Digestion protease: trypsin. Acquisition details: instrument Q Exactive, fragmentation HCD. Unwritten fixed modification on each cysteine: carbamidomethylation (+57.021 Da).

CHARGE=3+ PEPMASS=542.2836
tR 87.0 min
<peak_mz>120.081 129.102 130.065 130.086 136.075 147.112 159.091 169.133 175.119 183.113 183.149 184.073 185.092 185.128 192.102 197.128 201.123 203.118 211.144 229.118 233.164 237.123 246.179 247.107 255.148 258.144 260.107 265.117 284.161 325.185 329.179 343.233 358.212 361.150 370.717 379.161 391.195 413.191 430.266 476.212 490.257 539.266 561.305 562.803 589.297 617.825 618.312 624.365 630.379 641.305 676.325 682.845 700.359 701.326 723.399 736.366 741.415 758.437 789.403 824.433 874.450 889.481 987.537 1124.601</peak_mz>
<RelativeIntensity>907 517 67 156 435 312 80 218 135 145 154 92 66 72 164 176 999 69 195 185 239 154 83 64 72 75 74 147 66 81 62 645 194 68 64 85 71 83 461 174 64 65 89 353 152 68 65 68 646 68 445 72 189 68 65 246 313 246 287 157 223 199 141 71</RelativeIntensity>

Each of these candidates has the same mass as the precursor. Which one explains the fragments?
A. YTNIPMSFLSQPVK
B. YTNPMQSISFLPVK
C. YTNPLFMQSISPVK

Best fit: C
For the b and y ions, the match counts are 6 for A, 6 for B and 12 for C.

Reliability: almost certain, 99%
Ions assigned: 201.12 int. SI, 120.08 immonium F, 630.38 y6, 343.23 y3, 129.10 y1-H2O, 430.27 y4, 136.08 immonium Y, 741.42 y7-NH3, 147.11 y1, 736.37 b6, 758.44 y7, 169.13 int. PV-CO, 889.48 y8, 211.14 int. PL, 358.21 int. PLF, 197.13 int. PV, 476.21 b4, 130.09 y1-NH3, 237.12 a2, 183.15 int. PL-CO, 589.30 b5, 265.12 b2, 183.11 int. SI-H2O, 561.31 a5, 379.16 b3, 246.18 y2, 325.19 int. NPL, 260.11 int. MQ, 361.15 b3-H2O, 185.09 int. SP, 284.16 int. SPV, 370.72 y7-H2O++, 247.11 b2-H2O, 329.18 int. QSI